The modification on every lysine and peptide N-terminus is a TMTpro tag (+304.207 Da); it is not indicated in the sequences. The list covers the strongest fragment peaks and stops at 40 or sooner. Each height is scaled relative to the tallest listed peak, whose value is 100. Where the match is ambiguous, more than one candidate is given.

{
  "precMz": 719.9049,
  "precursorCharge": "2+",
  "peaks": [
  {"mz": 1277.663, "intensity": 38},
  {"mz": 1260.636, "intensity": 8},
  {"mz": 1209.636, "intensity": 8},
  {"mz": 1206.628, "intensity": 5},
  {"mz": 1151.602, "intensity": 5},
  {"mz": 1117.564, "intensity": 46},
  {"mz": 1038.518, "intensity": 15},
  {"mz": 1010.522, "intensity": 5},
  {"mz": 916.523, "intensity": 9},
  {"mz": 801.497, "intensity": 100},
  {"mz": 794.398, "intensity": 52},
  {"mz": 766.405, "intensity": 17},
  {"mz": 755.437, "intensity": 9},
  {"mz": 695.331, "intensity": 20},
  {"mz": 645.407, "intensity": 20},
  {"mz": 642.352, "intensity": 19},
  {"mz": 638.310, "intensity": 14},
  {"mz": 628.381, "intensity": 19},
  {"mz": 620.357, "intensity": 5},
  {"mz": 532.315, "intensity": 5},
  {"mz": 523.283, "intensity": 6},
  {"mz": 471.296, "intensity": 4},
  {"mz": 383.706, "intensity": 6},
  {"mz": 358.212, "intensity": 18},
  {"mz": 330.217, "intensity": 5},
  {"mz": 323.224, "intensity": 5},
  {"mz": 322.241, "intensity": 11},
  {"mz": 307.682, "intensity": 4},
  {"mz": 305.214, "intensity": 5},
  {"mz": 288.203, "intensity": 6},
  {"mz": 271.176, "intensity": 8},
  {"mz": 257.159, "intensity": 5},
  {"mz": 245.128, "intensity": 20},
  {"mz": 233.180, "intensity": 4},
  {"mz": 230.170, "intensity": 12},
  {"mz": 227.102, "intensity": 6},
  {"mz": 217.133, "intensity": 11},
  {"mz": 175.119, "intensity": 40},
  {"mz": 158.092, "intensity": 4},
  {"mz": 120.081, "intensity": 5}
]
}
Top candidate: W[+31.9898]DGVPFILR (fairly high, 90%)
Precursor mass error: +0.8 ppm | Intensity explained: 67% | Backbone bonds with an ion: 7 of 8 | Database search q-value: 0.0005
Annotation:
120.081: immonium F
158.092: y1-NH3
175.119: y1
217.133: internal-PF-CO
245.128: internal-PF
271.176: y2-NH3
288.203: y2
305.214: whole tag
358.212: internal-PFI
471.296: internal-PFIL
523.283: b1
628.381: y5-NH3
638.310: b2
645.407: y5
695.331: b3
766.405: a4
794.398: b4
801.497: y7
916.523: y8
1010.522: a6
1038.518: b6
1151.602: b7

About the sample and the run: The sample was sourced from Mus musculus. The sample: strain: C57BL/6J; genotype: wild type; mixed in run: ages 6, 15, 24 and 30 months. The protease here was trypsin. Analysis was carried out on Orbitrap Fusion Lumos.